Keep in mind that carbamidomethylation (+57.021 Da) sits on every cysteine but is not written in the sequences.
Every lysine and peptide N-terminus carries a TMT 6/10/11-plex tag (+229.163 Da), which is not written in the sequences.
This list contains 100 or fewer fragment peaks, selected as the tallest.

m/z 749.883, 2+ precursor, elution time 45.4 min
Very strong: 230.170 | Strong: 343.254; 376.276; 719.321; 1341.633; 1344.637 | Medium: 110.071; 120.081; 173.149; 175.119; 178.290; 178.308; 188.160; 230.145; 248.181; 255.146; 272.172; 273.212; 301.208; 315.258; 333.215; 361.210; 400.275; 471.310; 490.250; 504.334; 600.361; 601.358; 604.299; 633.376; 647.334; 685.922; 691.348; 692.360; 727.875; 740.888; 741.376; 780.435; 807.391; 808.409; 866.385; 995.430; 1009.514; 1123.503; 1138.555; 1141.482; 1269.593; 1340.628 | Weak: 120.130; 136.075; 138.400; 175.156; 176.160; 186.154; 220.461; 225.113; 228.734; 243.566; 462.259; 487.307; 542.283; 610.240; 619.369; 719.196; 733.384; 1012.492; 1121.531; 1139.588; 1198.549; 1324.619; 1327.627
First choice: MENDFEQK, probability 99%
Modified residues: only the fixed ones; Elemental formula: C59[13C]8H105N13[15N]2O21S; Share of listed intensity explained: 39%; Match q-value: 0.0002; Organism: Mus musculus; Observed mass: 1497.751 Da; Stretches of unproven order: none
Explained peaks: 230.170 (cleaved tag) | 376.276 (y1) | 719.321 (b4) | 504.334 (y2) | 361.210 (b1) | 995.430 (b6) | 333.215 (a1) | 741.376 (precursor-NH3 2+) | 1138.555 (y7) | 604.299 (b3) | 120.081 (immonium F) | 490.250 (b2) | 866.385 (b5) | 633.376 (y3) | 1009.514 (y6) | 462.259 (a2) | 1121.531 (y7-NH3) | 487.307 (y2-NH3)

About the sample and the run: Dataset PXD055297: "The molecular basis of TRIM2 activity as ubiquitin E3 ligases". Species in the dataset: Homo sapiens and Mus musculus. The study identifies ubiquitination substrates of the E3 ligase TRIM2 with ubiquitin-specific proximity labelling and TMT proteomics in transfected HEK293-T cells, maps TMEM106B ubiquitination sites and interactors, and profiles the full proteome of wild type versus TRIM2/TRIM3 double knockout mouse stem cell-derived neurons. Recorded for this sample: method: TMT isobaric labelling, high pH reversed-phase fractionation, nanoLC-MS/MS DDA; fraction: fraction 7. Digestion was done with trypsin. Fragment ions were generated by HCD.